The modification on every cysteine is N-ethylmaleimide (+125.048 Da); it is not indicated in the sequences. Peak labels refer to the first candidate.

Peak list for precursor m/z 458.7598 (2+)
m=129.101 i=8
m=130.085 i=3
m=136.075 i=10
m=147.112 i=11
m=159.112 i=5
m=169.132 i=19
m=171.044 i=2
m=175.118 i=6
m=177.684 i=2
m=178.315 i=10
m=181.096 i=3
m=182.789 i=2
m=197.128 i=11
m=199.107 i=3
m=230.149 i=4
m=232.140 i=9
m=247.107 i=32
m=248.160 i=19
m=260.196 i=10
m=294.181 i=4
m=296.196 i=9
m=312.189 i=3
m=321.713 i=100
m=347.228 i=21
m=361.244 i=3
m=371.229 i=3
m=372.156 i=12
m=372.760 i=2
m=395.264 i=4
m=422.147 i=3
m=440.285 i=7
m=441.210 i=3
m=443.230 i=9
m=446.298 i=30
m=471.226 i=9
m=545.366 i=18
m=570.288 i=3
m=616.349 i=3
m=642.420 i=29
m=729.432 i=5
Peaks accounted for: y1 = 147.112 | y2 = 248.160 | y3 = 347.228 | y4 = 446.298 | y5 = 545.366 | y6 = 642.420 | y6++ = 321.713 | b3 = 372.156 | b4 = 471.226 | b5 = 570.288 | y1-H2O = 129.101 | y1-NH3 = 130.085 | y2-H2O = 230.149 | a2 = 247.107 | a4 = 443.230 | internal-PV-CO = 169.132 | internal-PV = 197.128 | internal-PVV = 296.196 | internal-PVVV = 395.264 | immonium Y = 136.075
Possible identities:
1) [-18.0106]-EYPVVVTK (confidence 0.75)

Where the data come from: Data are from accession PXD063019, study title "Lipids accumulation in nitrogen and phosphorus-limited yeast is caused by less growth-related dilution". Organisms in this study: Yarrowia lipolytica and Rhodotorula toruloides. Sample conditions: strain: IFO0880; material: cells; method: label-free data-dependent acquisition, Orbitrap Fusion Lumos. Cleaved with trypsin. Which fragmentation method? HCD.